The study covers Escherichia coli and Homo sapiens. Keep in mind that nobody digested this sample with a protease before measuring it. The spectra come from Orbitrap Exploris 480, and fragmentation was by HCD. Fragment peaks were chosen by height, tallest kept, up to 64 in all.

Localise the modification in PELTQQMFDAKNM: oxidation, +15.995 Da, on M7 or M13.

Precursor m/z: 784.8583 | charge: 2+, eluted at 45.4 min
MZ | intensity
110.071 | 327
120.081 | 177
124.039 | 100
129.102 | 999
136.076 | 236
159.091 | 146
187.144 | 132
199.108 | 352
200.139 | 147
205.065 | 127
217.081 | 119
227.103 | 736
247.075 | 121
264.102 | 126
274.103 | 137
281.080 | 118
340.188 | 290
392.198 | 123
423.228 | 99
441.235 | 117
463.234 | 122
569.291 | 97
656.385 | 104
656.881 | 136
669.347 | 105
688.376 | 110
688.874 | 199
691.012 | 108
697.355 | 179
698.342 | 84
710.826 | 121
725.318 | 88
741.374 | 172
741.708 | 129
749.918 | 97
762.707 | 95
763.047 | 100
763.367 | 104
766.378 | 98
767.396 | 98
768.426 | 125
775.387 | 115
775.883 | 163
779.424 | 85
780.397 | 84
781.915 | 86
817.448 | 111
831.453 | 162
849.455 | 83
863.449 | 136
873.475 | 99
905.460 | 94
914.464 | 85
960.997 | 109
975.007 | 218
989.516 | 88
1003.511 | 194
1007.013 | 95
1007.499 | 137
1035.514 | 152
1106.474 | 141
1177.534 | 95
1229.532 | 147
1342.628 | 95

Compatible with y2 at 264.102, y3 at 392.198 and b9 at 1106.474: M7. Not compatible: M13. M7 bears the modification, and the peptide is PELTQQM(+15.99)FDAKNM.

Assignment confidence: 99%
Assigned peaks: 120.081 (F immonium); 199.108 (a2); 227.103 (b2); 247.075 (y2-NH3); 264.102 (y2); 340.188 (b3); 392.198 (y3); 423.228 (b4-H2O); 441.235 (b4); 463.234 (y4); 569.291 (b5); 697.355 (b6); 1106.474 (b9); 1177.534 (b10); 1229.532 (y10); 1342.628 (y11)